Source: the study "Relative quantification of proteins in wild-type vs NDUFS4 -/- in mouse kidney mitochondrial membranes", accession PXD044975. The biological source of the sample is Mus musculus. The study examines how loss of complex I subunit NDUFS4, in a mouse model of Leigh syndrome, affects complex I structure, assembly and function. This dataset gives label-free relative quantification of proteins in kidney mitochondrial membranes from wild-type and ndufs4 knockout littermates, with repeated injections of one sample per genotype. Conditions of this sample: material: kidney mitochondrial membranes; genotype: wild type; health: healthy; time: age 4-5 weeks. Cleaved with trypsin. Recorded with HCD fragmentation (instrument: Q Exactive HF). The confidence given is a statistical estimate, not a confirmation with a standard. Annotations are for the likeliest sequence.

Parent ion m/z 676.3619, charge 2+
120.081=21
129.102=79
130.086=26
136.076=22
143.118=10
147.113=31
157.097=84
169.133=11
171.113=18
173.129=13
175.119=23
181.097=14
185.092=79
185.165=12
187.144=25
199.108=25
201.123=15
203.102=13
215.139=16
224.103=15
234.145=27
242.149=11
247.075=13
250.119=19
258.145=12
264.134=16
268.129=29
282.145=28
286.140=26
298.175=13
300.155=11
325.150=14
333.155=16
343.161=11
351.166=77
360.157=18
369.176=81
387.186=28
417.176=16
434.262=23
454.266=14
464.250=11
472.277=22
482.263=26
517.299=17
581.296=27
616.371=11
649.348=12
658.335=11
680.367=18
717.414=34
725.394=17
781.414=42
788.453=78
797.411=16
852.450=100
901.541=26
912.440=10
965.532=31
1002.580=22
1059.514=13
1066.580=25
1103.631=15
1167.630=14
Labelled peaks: 129.10 y1-H2O+; 130.09 y1-NH3+; 147.11 y1+; 157.10 a2+; 171.11 internal-PT-CO; 173.13 internal-TV-CO; 181.10 internal-PT-H2O; 185.09 b2+; 187.14 internal-TI-CO; 199.11 internal-PT; 201.12 internal-TV; 203.10 internal-TT; 215.14 internal-TI; 234.15 y2+; 258.15 a3+; 268.13 b3-H2O+; 282.15 internal-PTT-H2O; 286.14 b3+; 300.16 internal-PTT; 369.18 b4-H2O+; 387.19 b4+; 434.26 y4+; 482.26 b5-H2O+; 517.30 y5-CH4SO+; 581.30 y5+; 616.37 y6-CH4SO+; 680.37 y6+; 717.41 y7-CH4SO+; 781.41 y7+; 788.45 y8-CH4SO+; 852.45 y8+; 901.54 y9-CH4SO+; 965.53 y9+; 1002.58 y10-CH4SO+; 1066.58 y10+; 1103.63 y11-CH4SO+; 1167.63 y11+
Putative peptide: SPTTIATVM(ox)SLSK
Probability: 99%
Molecular formula: C57H102N14O21S
Calculated mass: 1350.7065 Da
Explained intensity: 72%
Bond coverage: 10 of 12
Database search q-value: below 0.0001
From protein: Peroxisomal bifunctional enzyme (Ehhadh, Q9DBM2)
Residues: 447-459
Protein's organism: Mus musculus
Precursor neutral mass: 1350.709 Da
Peptide ends: one end was not made by the enzyme